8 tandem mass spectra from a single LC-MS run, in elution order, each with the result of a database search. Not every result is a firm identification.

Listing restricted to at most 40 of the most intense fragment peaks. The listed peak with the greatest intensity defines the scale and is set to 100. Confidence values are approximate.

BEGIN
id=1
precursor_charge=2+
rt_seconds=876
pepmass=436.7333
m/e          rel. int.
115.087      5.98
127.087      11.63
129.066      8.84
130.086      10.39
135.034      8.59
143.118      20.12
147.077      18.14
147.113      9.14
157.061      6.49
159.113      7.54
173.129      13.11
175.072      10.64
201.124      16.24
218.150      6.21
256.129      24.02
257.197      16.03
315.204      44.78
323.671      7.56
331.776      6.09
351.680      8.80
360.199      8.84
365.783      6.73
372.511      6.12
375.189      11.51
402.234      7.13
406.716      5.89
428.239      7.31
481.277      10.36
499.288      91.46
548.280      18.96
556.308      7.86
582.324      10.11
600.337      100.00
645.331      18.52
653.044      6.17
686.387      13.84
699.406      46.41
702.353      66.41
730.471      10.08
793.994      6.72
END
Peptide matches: no confident match
Several fragments fit a peptide of similar m/z: SSVTPSPAK, 2+, precursor 437.24. Ions: y1 147.113, b2 175.072, y2 218.150, y3 315.204, b4 375.189, y4 402.234, y5 499.288, y6 600.337, y7 699.406

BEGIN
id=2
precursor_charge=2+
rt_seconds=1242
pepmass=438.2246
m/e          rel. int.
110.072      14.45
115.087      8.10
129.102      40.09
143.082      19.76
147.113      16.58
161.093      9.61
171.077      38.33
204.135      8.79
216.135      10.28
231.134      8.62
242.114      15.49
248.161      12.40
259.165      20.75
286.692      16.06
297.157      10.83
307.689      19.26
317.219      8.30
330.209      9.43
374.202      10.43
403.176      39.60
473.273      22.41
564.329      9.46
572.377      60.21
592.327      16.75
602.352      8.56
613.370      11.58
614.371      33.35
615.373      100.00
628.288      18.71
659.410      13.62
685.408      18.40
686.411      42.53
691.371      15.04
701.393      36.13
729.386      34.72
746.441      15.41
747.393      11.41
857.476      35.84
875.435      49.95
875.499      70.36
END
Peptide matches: not identified

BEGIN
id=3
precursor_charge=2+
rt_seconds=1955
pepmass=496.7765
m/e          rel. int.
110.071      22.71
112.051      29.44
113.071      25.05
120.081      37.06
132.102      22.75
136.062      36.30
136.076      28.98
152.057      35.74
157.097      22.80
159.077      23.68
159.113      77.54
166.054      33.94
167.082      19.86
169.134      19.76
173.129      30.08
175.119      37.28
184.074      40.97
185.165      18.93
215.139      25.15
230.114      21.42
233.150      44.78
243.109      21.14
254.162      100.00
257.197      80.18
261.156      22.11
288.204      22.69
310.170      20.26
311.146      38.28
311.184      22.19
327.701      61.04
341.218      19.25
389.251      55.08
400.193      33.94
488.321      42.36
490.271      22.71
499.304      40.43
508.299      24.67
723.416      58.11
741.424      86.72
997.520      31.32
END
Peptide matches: unidentified

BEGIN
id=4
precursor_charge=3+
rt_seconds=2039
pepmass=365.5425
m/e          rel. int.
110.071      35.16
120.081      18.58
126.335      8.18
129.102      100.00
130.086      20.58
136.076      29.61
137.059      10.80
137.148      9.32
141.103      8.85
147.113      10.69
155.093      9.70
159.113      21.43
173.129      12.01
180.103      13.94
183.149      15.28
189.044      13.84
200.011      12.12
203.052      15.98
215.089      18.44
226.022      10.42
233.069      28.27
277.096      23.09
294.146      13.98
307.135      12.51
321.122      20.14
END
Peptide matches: unidentified

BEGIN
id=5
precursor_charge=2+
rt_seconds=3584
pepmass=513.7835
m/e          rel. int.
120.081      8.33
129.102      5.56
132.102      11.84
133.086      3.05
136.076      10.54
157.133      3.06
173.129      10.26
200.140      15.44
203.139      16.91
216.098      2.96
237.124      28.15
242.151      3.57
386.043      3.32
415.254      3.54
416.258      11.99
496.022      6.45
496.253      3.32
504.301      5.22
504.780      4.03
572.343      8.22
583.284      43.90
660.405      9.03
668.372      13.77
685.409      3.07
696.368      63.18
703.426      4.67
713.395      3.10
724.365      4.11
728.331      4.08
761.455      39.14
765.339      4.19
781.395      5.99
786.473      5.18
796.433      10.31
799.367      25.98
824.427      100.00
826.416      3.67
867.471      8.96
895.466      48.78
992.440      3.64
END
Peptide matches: {"RPEEALQAL": "very likely"}
Peak assignments:
ion	m/z
y1	132.102
y2	203.139
b5	583.284
b6	696.368
b7	824.427
b8	895.466
a6	668.372
a7	796.433
a8	867.471
precursor-H2O 2+	504.780
int(LQ)	242.151

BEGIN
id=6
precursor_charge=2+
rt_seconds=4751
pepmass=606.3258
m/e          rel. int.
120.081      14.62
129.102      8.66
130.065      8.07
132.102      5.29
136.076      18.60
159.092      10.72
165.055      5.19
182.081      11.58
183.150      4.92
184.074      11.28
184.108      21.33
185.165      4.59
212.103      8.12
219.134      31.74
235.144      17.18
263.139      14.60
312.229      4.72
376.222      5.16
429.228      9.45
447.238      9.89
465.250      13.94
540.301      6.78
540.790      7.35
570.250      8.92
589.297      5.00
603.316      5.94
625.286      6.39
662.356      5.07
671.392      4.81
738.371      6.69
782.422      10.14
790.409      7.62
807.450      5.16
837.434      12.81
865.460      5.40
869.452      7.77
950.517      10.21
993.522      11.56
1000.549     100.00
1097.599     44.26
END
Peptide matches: {"NPPLKEWQSL": "very likely"}
Peak assignments:
ion	m/z
y1	132.102
y2	219.134
y6	790.409
y8	1000.549
y9	1097.599
b2	212.103
b7	865.460
b8	993.522
y9-H2O 2+	540.301
y9-NH3 2+	540.790
b6-NH3	662.356
a2	184.108
int(PLKEWQ)	782.422
imm W	159.092

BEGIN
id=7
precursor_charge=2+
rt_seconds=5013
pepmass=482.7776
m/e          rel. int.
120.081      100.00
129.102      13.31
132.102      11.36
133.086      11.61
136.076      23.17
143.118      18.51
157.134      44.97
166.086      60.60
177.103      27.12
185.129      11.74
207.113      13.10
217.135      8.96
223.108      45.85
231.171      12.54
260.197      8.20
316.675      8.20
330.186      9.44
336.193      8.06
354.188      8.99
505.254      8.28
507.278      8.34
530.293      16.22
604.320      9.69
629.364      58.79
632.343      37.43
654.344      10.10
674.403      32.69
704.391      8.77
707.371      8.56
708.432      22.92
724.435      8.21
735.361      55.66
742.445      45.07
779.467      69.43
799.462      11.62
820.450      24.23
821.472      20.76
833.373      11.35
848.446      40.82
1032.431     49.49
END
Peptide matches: {"KSTVNVLGF": "very likely"}
Peak assignments:
ion	m/z
y1	166.086
y2	223.108
y3	336.193
b5	530.293
b6	629.364
b7	742.445
b8	799.462
b7-H2O	724.435
imm F	120.081

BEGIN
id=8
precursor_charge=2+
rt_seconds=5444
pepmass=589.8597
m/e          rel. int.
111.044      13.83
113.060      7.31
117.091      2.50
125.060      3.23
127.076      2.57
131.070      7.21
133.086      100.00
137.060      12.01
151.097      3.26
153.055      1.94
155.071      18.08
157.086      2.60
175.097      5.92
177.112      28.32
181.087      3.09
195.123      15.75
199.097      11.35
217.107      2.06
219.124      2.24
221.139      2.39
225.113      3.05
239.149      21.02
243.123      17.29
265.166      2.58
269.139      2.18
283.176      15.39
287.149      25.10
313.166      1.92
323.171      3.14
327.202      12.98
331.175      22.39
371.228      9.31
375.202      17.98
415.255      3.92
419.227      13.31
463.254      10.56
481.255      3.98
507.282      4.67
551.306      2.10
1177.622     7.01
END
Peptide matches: unidentified

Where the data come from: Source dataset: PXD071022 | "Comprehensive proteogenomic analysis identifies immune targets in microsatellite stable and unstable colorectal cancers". The sample is from Homo sapiens. The spectra come from peptides that were not subjected to protease digestion. Instrument of acquisition: Orbitrap Ascend.